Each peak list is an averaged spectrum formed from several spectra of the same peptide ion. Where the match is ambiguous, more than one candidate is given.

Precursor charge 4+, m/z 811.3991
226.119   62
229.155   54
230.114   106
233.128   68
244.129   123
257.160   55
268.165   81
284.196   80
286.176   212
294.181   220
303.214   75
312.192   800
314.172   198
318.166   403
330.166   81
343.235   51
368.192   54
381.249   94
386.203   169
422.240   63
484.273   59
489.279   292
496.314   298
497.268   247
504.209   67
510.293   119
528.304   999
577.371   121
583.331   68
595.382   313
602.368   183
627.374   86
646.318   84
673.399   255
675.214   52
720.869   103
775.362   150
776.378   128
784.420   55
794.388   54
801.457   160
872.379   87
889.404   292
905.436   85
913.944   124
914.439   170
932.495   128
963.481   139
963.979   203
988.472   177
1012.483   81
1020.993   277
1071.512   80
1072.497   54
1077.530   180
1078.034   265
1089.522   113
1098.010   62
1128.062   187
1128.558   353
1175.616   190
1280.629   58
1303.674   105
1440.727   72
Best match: KQEPYENVTLDVEEQHQGSVMQALGERK
How sure: 99%
PTMs: none | Elemental formula: C137H220N40O49S | Intensity explained: 54% | Protein's organism: Escherichia coli | Order not shown by the fragments: K1-Q2, P4-Y5, E13-Q15, G18-V20, G25-E26, R27-K28
Peak annotations:
226.119   62 int(GSV-H2O)
229.155   54 unknown
230.114   106 unknown
233.128   68 b4-H2O++
244.129   123 int(GSV)
257.160   55 b2
268.165   81 unknown
284.196   80 unknown
286.176   212 unknown
294.181   220 unknown
303.214   75 y2
312.192   800 unknown
314.172   198 unknown
318.166   403 unknown
330.166   81 int(TLD)
343.235   51 unknown
368.192   54 b3-H2O
381.249   94 unknown
386.203   169 b3
422.240   63 unknown
484.273   59 unknown
489.279   292 y4
496.314   298 unknown
497.268   247 unknown
504.209   67 int(PYEN)
510.293   119 unknown
528.304   999 unknown
577.371   121 unknown
583.331   68 unknown
595.382   313 unknown
602.368   183 y5
627.374   86 unknown
646.318   84 b5
673.399   255 y6
675.214   52 unknown
720.869   103 y13++
775.362   150 b6
776.378   128 y14-NH3++
784.420   55 y7-NH3
794.388   54 unknown
801.457   160 y7
872.379   87 b7-NH3
889.404   292 b7
905.436   85 y16-NH3++
913.944   124 y16++
914.439   170 y16++ iso1
932.495   128 y8
963.481   139 y17++
963.979   203 y17++ iso1
988.472   177 b8
1012.483   81 y18-NH3++
1020.993   277 y18++
1071.512   80 b9-H2O
1072.497   54 b9-NH3
1077.530   180 y19++
1078.034   265 y19++ iso1
1089.522   113 b9
1098.010   62 b19-NH3++
1128.062   187 y20++
1128.558   353 y20++ iso1
1175.616   190 y11
1280.629   58 unknown
1303.674   105 y12
1440.727   72 y13

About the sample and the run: The sample comes from Escherichia coli. Ions fragmented via HCD.